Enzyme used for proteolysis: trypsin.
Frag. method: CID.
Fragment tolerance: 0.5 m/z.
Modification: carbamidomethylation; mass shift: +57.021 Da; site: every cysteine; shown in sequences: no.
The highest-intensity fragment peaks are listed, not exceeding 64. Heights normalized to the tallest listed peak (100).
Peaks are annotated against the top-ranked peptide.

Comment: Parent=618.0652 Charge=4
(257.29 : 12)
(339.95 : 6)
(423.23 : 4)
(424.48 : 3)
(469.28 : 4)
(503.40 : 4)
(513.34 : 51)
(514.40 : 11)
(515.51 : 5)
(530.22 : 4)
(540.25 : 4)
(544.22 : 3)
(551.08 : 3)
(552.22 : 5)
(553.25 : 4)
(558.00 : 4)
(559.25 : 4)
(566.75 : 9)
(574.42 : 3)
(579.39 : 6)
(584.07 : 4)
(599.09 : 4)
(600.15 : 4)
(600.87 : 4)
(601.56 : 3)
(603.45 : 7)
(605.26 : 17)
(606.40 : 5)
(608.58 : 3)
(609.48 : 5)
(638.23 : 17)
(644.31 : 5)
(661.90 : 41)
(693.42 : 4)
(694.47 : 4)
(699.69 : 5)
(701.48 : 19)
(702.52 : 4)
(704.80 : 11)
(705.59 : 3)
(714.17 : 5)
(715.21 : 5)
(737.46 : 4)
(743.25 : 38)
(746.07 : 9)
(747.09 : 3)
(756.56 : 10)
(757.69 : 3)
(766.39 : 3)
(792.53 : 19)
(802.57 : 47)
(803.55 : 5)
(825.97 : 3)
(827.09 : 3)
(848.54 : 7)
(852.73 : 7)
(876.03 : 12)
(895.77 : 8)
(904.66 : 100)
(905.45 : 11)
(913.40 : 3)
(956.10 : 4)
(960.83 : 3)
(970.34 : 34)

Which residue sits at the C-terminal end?
Lysine, K.

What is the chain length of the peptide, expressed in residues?
The peptide is 23 residues long.

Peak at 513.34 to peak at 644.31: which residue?
Delta = 130.97; match: methionine (M) (residue mass 131.04).

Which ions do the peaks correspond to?
513.34 y5; 257.29 y5^2; 644.31 y6 +M; 701.48 y7 +G; 848.54 y8 +F; 605.26 y17^3; 638.23 y18^3 +V; 661.90 y19^3 +A; 704.80 y20^3 +E; 469.28 b4-H2O; 540.25 b5-H2O; 746.07 b14-H2O^2; 802.57 b15-H2O^2; 876.03 b16-H2O^2; 904.66 b17-H2O^2; 566.75 y11^2 or y16^3; 743.25 y14^2 or y21^3; 514.40 y5 M+1; 702.52 y7 M+1

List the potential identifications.
#1 ELDEAVDGRSEHGLLFGMPIGVK (0.99)

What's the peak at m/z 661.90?
m/z 661.90 is labelled y19^3, which refers to the last 19 residues (AVDGRSEHGLLFGMPIGVK), charge 3+.

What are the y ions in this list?
y5, y6, y7, y8, y17, y18, y19 and y20.